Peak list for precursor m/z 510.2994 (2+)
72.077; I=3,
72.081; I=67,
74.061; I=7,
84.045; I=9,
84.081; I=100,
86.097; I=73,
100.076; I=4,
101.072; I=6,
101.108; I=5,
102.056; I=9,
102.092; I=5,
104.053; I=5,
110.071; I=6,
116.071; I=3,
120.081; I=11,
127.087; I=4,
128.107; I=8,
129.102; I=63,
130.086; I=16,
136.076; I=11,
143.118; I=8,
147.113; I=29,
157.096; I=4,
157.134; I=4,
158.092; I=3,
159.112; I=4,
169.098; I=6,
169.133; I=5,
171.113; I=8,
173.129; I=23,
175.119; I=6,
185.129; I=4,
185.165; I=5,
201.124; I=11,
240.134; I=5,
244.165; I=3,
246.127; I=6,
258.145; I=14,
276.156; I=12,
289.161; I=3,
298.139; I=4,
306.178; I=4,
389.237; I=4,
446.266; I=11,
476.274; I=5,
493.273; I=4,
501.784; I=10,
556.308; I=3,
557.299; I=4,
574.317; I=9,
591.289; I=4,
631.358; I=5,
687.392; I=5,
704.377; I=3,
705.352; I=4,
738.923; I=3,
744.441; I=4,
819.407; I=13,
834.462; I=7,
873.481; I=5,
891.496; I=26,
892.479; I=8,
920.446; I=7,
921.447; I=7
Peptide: KGFIQGLEK [firm]
PTMs: none; Precursor mass error: +3.1 ppm; Bond coverage: 8 of 8; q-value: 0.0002; Taxon: Anaerostipes caccae
Peak annotations:
147.113: y1 +K
276.156: y2 +E
389.237: y3 +L
446.266: y4 +G
574.317: y5 +Q
687.392: y6 +I
834.462: y7 +F
891.496: y8 +G
631.358: b6
744.441: b7 +L
873.481: b8 +E
129.102: y1-H2O
130.086: y1-NH3
258.145: y2-H2O
556.308: y5-H2O
169.098: b2-NH3
557.299: b5-NH3
101.108: a1
501.784: p-NH3++
84.045: E-H2O immonium
84.081: K-NH3 immonium
86.097: L/I immonium
101.072: Q immonium
102.056: E immonium
120.081: F immonium

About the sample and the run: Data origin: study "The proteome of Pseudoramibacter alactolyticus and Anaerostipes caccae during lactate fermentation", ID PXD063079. Organisms in this study: Anaerostipes caccae and Pseudoramibacter alactolyticus. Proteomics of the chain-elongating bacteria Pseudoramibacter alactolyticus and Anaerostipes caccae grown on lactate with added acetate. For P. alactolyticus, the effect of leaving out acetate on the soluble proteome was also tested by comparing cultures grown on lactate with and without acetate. Mid-exponential cell pellets lysed by bead beating in deoxycholate/B-PER, TCA precipitation, reduction/alkylation, trypsin digestion, C18 tip cleanup; label-free nanoLC-MS/MS on Q Exactive, C18, positive mode, Top10 DDA. Proteolysis was carried out with trypsin. Acquisition: HCD on Q Exactive.